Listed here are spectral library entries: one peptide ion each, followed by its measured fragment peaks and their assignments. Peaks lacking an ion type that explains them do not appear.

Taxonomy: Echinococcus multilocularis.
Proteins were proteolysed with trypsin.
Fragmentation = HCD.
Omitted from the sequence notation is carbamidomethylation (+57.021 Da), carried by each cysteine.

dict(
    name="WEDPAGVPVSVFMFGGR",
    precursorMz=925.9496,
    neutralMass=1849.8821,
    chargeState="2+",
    masses=np.array([141.102, 159.092, 169.097, 169.133, 175.119, 185.092, 197.129, 213.087, 226.119, 284.124, 288.134, 289.161, 316.130, 325.187, 341.145, 383.230, 419.204, 431.156, 436.227, 530.299, 548.787, 567.270, 656.266, 714.338, 755.335, 813.412, 900.437, 999.507, 1078.546, 1079.536, 1096.560, 1195.635, 1252.648, 1420.738]),
    heights=np.array([38, 161, 81, 28, 30, 16, 15, 20, 185, 33, 26, 31, 34, 141, 118, 14, 14, 70, 31, 16, 13, 26, 33, 56, 98, 27, 78, 21, 19, 29, 999, 35, 86, 114]),
    label=["internal PA-CO", "W immonium", "internal PA", "internal VP-CO", "y1", "internal DP-CO", "internal VP", "internal DP", "internal PAG", "internal DPA", "a2", "y3", "b2", "internal PAGV", "internal DPAG", "internal VPVS", "y4-NH3", "b3", "y4", "internal PVSVF", "y10^2", "y5", "b6", "y6", "b7", "y7", "y8", "y9", "y10-H2O", "y10-NH3", "y10", "y11", "y12", "y14"]
)
Probability: 0.99

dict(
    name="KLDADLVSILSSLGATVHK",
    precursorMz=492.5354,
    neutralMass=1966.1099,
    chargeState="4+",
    masses=np.array([147.113, 171.113, 173.129, 175.072, 183.113, 185.165, 199.181, 201.123, 213.160, 214.192, 227.175, 229.118, 242.185, 266.161, 284.171, 296.196, 302.099, 314.207, 339.205, 357.217, 383.237, 415.182, 450.249, 484.287, 506.796, 525.266, 543.277, 555.325, 594.331, 612.347, 628.370, 638.354, 656.362, 707.425, 725.426, 755.426, 812.461, 824.451, 842.458, 899.495, 1012.578]),
    heights=np.array([98, 42, 999, 38, 47, 82, 130, 568, 76, 34, 38, 34, 37, 154, 255, 51, 99, 85, 38, 33, 126, 126, 58, 52, 85, 107, 380, 85, 59, 441, 167, 102, 600, 40, 160, 54, 260, 67, 58, 435, 202]),
    label=["y1", "internal LG", "internal SI-CO", "internal SS", "internal SI-H2O", "internal LV-CO", "internal IL-CO", "internal SI", "internal LV", "a2", "internal IL", "internal LD", "b2", "y2-H2O", "y2", "internal SIL-H2O", "internal DAD", "internal SIL", "b3-H2O", "b3", "y3", "internal LDAD", "y9^2", "y4", "y10^2", "b5-H2O", "b5", "y5", "y6-H2O", "y6", "a6", "b6-H2O", "b6", "y7-H2O", "y7", "b7", "y8", "b8-H2O", "b8", "y9", "y10"]
)
Probability: 0.99

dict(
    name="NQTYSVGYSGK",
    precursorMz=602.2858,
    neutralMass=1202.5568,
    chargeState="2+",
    masses=np.array([84.045, 84.081, 87.056, 101.071, 129.102, 130.086, 136.076, 147.112, 186.123, 204.134, 226.082, 243.108, 291.165, 326.144, 327.128, 344.158, 454.230, 511.250, 610.315, 697.352, 860.410, 943.450, 961.461]),
    heights=np.array([138, 431, 512, 107, 682, 179, 413, 322, 111, 346, 695, 711, 658, 265, 93, 139, 210, 999, 317, 687, 674, 114, 588]),
    label=["Q-NH3 immonium", "K-NH3 immonium", "a1", "Q immonium", "y1-H2O", "y1-NH3", "Y immonium", "y1", "y2-H2O", "y2", "b2-NH3", "b2", "y3", "b3-H2O", "b3-NH3", "b3", "y4", "y5", "y6", "y7", "y8", "y9-H2O", "y9"]
)
Probability: 0.99

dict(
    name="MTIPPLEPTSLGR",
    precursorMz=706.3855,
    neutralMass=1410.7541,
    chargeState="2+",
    masses=np.array([104.053, 175.120, 205.100, 215.085, 233.096, 258.144, 308.198, 328.168, 340.187, 409.247, 437.238, 485.272, 533.798, 630.358, 759.398, 872.480, 969.533, 1066.590]),
    heights=np.array([44, 44, 61, 195, 124, 42, 56, 85, 100, 36, 107, 186, 999, 362, 194, 80, 302, 406]),
    label=["M immonium", "y1", "a2", "b2-H2O", "b2", "internal SLG", "internal IPP", "b3-H2O", "internal PLE", "internal TIPP", "internal PPLE", "y9^2", "y10^2", "y6", "y7", "y8", "y9", "y10"]
)
Probability: 0.99

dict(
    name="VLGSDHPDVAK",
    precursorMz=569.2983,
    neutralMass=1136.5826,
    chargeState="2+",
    masses=np.array([84.081, 86.097, 110.072, 129.102, 130.086, 147.113, 185.165, 200.139, 201.123, 213.087, 213.160, 218.151, 312.155, 317.219, 333.683, 383.192, 397.146, 432.245, 434.715, 454.219, 463.221, 519.764, 529.297, 648.345, 666.356, 821.371, 907.425, 920.444, 925.435, 1038.519]),
    heights=np.array([356, 752, 254, 542, 250, 358, 999, 56, 42, 42, 254, 150, 74, 124, 52, 47, 107, 54, 50, 71, 271, 210, 462, 49, 188, 89, 86, 43, 499, 67]),
    label=["K-NH3 immonium", "L/I immonium", "H immonium", "y1-H2O", "y1-NH3", "y1", "a2", "y2-H2O", "y2-NH3", "internal PD", "b2", "y2", "internal PDV", "y3", "y6^2", "internal PDVA", "internal GSDH", "y4", "y8^2", "y9-H2O^2", "y9^2", "y10^2", "y5", "y6-H2O", "y6", "b8", "y9-H2O", "b9", "y9", "y10"]
)
Probability: 0.99

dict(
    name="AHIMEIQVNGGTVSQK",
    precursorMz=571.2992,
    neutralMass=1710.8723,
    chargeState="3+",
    masses=np.array([129.102, 130.086, 147.113, 172.072, 173.129, 183.113, 201.123, 209.103, 216.099, 217.138, 242.151, 245.132, 251.152, 257.162, 258.145, 275.172, 322.187, 362.203, 374.175, 453.229, 461.273, 554.272, 562.322, 582.271, 667.360, 676.363, 695.355, 773.380, 790.405, 823.415, 872.451, 889.472]),
    heights=np.array([590, 128, 245, 68, 117, 142, 103, 709, 99, 66, 81, 70, 69, 79, 159, 82, 614, 500, 76, 240, 157, 130, 71, 999, 115, 378, 535, 182, 437, 250, 115, 156]),
    label=["y1-H2O", "y1-NH3", "y1", "internal NG", "internal TV-CO", "internal TV-H2O", "internal TV", "b2", "internal SQ", "internal IM-CO", "internal IQ", "internal IM", "internal HI", "y2-H2O", "y2-NH3", "y2", "b3", "y3", "internal IME", "b4", "y4", "a5", "y5", "b5", "a6", "y7", "b6", "y8-NH3", "y8", "b7", "y9-NH3", "y9"]
)
Probability: 0.99